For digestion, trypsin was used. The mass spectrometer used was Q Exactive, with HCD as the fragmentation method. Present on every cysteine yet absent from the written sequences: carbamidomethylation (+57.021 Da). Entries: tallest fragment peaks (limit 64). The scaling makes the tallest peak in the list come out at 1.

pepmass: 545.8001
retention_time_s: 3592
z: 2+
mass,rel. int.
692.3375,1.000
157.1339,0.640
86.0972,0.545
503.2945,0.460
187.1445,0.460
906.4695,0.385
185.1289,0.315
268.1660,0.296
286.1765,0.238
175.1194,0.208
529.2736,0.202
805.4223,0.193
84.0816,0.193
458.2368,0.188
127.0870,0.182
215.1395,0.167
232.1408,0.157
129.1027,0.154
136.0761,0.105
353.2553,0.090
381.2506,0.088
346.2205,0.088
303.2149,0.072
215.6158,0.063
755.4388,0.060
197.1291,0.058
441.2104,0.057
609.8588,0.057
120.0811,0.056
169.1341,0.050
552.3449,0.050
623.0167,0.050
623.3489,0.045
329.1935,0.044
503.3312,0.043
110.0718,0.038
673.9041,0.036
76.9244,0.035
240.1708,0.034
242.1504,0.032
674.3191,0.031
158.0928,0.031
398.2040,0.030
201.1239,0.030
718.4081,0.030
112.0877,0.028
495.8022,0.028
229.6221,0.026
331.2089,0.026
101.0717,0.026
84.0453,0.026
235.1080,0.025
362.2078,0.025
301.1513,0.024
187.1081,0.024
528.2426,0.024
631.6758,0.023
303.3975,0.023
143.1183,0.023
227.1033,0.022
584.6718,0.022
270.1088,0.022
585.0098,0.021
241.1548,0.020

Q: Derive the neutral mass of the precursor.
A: With 1.00728 as the proton mass, (m/z − 1.00728) × 2 = 1089.586 Da.

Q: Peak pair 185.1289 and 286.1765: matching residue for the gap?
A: The distance between the peaks is 101.0476, which fits the residue mass of threonine (T), 101.0477.

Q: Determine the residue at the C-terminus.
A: Arginine, symbol R.

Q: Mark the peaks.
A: y6 at 692.3375; a2 at 157.1339; immonium L/I at 86.0972; internal IT-CO at 187.1445; y8 at 906.4695; b2 at 185.1289; b3-H2O at 268.1660; b3 at 286.1765; y1 at 175.1194; y7 at 805.4223; y4 at 458.2368; internal IT at 215.1395; y2 at 232.1408; b4-H2O at 381.2506; internal IT-H2O at 197.1291; y4-NH3 at 441.2104; immonium F at 120.0811; y1-NH3 at 158.0928; immonium R-NH3 at 112.0877; immonium E-H2O at 84.0453; internal FS at 235.1080; internal TIF at 362.2078; y5-NH3 at 528.2426; internal PE at 227.1033

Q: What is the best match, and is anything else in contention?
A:
* AITIFSPEGR (prob. 99%)